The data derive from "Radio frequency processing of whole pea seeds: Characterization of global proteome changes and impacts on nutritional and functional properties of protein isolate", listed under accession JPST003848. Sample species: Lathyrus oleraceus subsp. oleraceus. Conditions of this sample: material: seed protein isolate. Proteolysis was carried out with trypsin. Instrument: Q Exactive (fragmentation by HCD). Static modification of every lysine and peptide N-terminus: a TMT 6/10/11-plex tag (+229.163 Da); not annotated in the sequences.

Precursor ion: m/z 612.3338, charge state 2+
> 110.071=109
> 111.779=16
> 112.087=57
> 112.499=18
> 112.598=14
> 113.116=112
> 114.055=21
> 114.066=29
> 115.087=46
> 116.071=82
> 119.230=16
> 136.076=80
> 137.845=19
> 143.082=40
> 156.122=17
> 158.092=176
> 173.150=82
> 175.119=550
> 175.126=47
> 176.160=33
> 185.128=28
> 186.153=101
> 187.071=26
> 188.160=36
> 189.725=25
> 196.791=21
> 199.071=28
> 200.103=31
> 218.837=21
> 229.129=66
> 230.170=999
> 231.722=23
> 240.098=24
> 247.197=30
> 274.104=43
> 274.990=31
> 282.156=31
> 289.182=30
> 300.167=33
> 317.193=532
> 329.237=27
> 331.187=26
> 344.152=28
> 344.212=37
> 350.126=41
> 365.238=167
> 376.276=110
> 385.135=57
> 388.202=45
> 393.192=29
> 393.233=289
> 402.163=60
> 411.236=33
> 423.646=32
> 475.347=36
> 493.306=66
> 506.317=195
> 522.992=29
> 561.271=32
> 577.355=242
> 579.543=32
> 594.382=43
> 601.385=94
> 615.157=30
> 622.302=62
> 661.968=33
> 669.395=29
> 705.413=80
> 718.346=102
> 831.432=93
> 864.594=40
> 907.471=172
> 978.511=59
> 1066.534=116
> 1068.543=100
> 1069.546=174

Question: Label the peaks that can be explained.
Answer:
imm R-NH3 112.087
internal AA-CO 115.087
imm Y 136.076
internal AA 143.082
y1-NH3 158.092
y1 175.119
internal LA 185.128
internal DA 187.071
internal AQ 200.103
y2-NH3 229.129
cleaved tag 230.170
internal SDA 274.104
y3-NH3 300.167
y3 317.193
a1 365.238
b1 393.233
internal AQSD 402.163
b2 506.317
b3 577.355
b4 705.413
y7 718.346
y8 831.432
b6 907.471
b7 978.511

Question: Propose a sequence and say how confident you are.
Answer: YLAQSDAAR 99%

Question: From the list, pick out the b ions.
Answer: b1, b2, b3, b4, b6 and b7.

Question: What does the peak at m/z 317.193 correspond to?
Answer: The signal at m/z 317.193 corresponds to y3, namely the last 3 residues (AAR), charge 1+.

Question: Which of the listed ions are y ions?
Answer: y1, y3, y7 and y8.

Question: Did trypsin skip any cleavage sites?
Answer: The peptide contains none.